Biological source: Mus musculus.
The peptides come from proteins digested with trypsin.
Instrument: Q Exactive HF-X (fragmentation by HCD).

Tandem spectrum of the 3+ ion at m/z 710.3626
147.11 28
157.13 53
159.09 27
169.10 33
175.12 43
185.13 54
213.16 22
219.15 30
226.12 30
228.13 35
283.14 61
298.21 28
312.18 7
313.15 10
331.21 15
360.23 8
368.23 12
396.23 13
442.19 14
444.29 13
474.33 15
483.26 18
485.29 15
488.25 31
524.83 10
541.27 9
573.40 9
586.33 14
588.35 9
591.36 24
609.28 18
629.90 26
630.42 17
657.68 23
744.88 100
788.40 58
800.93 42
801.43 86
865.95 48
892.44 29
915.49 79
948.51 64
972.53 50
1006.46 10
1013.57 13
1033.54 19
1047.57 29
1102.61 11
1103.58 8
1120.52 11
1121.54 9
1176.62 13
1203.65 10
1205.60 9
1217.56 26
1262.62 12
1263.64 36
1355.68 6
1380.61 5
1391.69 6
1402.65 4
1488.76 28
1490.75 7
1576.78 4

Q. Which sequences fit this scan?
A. ASPANLSPQSEVYGHFLGVR
Confidence in the match: 99%

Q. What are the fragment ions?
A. 175.12 y1+, 331.21 y3+, 444.29 y4+, 591.36 y5+, 948.51 y8+, 1047.57 y9+, 1176.62 y10+, 1263.64 y11+, 1391.69 y12+, 1488.76 y13+, 744.88 y13++, 788.40 y14++, 657.68 y18+++, 228.13 a3+, 283.14 internal PAN, 313.15 internal SPQ, 442.19 internal PQSE, 483.26 internal PANLS